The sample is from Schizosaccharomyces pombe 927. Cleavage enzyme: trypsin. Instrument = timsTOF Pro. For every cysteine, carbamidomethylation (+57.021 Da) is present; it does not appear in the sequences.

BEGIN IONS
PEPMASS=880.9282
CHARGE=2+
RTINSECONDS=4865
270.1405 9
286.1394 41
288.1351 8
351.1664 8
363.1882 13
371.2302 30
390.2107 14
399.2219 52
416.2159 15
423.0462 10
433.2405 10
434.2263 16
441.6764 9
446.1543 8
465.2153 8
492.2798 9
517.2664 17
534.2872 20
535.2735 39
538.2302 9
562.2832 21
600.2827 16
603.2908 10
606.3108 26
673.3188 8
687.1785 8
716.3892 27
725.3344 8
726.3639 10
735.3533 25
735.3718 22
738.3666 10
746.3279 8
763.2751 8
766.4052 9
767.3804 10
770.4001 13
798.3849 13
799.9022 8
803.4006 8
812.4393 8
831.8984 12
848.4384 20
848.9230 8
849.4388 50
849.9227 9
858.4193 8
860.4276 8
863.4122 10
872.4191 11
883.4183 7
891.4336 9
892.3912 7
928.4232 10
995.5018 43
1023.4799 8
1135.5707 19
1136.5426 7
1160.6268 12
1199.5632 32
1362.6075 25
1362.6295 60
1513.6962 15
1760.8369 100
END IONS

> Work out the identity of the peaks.
363.1882 (y3) | 434.2263 (y4) | 535.2735 (y5) | 606.3108 (y6) | 735.3533 (y7) | 848.4384 (y8) | 995.5018 (y9) | 1199.5632 (y11) | 600.2827 (y11²⁺) | 1362.6295 (y12) | 738.3666 (y13²⁺) | 286.1394 (b3) | 399.2219 (b4) | 562.2832 (b5) | 416.2159 (y4-H2O) | 517.2664 (y5-H2O) | 1135.5707 (y11-CH4SO) | 371.2302 (a4) | 848.9230 (parent-CH4SO²⁺) | 872.4191 (parent-NH3²⁺) | 1760.8369 (parent) | 465.2153 (int GM(ox)FL)

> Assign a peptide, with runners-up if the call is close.
VEGLYGM(ox)FLEATASEK, probability 0.99

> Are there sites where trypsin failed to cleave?
No site was missed.

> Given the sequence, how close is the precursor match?
m/z calculated: 880.9242. Resulting error: +4.5 ppm.

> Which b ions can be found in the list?
b3, b4 and b5.